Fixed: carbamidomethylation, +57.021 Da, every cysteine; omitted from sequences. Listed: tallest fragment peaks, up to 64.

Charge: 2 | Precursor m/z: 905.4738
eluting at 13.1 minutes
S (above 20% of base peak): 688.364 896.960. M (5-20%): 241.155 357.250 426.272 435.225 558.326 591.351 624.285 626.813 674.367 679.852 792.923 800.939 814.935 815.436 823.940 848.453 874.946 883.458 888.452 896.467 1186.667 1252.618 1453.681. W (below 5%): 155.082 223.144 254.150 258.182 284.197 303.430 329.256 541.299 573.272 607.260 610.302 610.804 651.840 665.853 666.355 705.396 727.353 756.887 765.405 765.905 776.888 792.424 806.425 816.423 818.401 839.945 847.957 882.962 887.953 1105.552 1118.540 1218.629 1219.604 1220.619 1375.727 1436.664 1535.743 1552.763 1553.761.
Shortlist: unknown
Precursor neutral mass: 1808.933 Da

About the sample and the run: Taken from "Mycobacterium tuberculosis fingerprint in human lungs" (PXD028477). Species listed for the study: Homo sapiens and Mycobacterium tuberculosis H37Rv. The sample: material: exhaled breath condensate; extract: total protein, trypsin digest. enzyme=trypsin. MS/MS acquired on Q Exactive HF-X.